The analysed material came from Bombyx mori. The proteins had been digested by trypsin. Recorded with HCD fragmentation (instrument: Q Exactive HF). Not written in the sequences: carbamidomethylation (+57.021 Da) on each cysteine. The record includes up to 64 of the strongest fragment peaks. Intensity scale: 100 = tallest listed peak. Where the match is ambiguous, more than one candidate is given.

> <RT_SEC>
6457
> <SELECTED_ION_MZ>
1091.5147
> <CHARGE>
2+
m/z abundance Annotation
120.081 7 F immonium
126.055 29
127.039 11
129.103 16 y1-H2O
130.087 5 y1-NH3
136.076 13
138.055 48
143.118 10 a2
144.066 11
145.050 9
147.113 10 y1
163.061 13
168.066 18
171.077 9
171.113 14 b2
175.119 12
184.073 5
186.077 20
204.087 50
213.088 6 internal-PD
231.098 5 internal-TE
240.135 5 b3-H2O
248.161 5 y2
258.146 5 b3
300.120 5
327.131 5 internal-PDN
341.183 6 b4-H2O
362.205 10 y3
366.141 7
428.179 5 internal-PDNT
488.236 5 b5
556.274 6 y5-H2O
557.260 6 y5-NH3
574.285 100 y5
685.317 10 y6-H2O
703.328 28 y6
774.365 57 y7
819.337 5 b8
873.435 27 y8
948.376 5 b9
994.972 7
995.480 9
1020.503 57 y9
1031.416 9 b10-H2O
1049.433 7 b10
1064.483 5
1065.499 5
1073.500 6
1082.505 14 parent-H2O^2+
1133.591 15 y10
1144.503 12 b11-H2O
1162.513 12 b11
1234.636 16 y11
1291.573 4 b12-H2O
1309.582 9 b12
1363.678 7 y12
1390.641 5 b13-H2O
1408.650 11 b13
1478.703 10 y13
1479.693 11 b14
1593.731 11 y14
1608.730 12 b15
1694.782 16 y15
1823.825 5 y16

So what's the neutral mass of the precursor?
The neutral mass is 2181.015 Da, from (m/z − 1.00728) × 2.

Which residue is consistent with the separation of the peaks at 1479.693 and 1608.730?
Here the gap is 129.037, a match for glutamate (E) with its residue mass of 129.043.

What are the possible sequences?
VASTETDDETIFVAEPDNTK, 0.99

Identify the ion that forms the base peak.
Identity of m/z 574.285: y5 - the last 5 residues (PDNTK), charge 1+.